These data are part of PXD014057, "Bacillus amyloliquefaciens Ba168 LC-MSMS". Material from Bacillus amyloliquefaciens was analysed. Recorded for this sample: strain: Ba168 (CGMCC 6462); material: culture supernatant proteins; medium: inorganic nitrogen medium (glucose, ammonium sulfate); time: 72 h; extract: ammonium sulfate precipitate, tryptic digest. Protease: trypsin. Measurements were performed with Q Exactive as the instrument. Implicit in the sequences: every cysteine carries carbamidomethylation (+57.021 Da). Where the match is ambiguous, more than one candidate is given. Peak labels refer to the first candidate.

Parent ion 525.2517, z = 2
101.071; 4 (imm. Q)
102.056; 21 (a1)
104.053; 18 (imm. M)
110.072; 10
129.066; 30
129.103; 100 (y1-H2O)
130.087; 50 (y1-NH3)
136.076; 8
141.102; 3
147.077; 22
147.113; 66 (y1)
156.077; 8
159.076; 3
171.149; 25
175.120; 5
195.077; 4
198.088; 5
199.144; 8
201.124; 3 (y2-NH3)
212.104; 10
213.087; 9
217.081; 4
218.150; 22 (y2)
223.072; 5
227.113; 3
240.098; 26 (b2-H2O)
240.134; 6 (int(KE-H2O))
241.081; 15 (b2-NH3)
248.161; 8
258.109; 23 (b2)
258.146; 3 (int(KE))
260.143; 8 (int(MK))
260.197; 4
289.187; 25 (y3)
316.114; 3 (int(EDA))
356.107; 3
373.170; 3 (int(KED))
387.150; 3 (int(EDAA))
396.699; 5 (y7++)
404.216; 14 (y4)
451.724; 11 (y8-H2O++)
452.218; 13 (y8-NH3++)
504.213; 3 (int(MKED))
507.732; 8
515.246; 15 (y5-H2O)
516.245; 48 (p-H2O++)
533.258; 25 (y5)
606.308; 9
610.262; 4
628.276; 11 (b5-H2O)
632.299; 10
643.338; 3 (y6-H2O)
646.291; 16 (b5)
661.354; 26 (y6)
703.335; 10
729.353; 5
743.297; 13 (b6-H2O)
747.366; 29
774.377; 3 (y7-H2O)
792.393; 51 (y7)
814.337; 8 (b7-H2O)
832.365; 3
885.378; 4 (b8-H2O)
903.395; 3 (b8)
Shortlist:
* EQMKEDAAK: 0.99
Mods: none
Theoretical neutral mass: 1048.4859 Da
Mass error: +2.8 ppm
Intensity explained: 73%
Bond coverage: 7 of 8
Protein match: Trigger factor (tig, A0A9Q3LFB9)
Location: 347-355
Residues whose order the peaks leave open: E1-Q2